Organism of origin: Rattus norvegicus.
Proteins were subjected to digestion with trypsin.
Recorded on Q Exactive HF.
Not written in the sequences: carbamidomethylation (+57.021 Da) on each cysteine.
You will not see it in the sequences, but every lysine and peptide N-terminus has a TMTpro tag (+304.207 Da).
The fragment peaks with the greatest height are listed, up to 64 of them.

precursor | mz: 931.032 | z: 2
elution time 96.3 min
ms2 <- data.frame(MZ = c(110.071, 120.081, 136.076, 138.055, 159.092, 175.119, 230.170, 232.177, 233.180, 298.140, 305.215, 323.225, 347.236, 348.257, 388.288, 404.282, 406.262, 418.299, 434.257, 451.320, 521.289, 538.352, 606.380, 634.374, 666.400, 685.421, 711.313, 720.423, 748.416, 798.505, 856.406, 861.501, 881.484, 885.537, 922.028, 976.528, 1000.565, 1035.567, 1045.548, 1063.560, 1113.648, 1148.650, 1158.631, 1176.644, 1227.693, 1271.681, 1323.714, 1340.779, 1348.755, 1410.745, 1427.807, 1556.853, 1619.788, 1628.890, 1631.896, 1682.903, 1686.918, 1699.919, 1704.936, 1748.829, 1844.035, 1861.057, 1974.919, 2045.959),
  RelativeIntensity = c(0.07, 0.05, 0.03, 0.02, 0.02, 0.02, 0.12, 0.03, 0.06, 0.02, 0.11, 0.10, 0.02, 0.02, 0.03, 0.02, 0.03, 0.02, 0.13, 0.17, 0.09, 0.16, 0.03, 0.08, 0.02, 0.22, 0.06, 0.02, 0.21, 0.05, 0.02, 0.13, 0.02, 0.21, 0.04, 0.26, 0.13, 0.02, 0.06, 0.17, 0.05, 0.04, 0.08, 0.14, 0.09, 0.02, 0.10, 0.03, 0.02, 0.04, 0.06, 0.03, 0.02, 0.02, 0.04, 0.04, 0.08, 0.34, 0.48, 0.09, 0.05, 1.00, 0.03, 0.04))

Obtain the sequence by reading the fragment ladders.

Precursor m/z = 931.032, charge = 2+, neutral mass = 1860.049 Da.

y-ion ladder, read starting at the C-terminus, from H2O plus a proton (19.018):
y1 451.320: +432.302 = K(+304.21)
y2 538.352: +87.032 = S
y3 685.421: +147.069 = F
y4 798.505: +113.084 = L/I
y5 885.537: +87.032 = S
y6 1000.565: +115.028 = D
y7 1113.648: +113.083 = L/I
y8 1227.693: +114.045 = N
y9 1340.779: +113.086 = L/I
y10 1427.807: +87.028 = S
Spacing between the final y ion and MH+: 433.25 = E with the terminal +304.21

The b ions, taken from the N-terminus, build up from a proton (1.007):
b1 434.257: +433.250 = E with the terminal +304.21
b2 521.289: +87.032 = S
b3 634.374: +113.085 = L/I
b4 748.416: +114.042 = N
b5 861.501: +113.085 = L/I
b6 976.528: +115.027 = D
b7 1063.560: +87.032 = S
b8 1176.644: +113.084 = L/I
b9 1323.714: +147.070 = F
b10 1410.745: +87.031 = S
Final b -> MH+ less water: 432.30 = K(+304.21)

Sequence matched: ESLNIDSIFSK (theoretical mass 1860.049 Da). The mass differences alone cannot distinguish L from I.

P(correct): 99%
Peak identities: 120.081 = F immonium, 305.215 = whole tag, 406.262 = a1, 434.257 = b1, 451.320 = y1, 521.289 = b2, 538.352 = y2, 606.380 = a3, 634.374 = b3, 685.421 = y3, 720.423 = a4, 748.416 = b4, 798.505 = y4, 861.501 = b5, 885.537 = y5, 922.028 = p-H2O++, 976.528 = b6, 1000.565 = y6, 1035.567 = a7, 1045.548 = b7-H2O, 1063.560 = b7, 1113.648 = y7, 1148.650 = a8, 1158.631 = b8-H2O, 1176.644 = b8, 1227.693 = y8, 1323.714 = b9, 1340.779 = y9, 1410.745 = b10, 1427.807 = y10, 1861.057 = p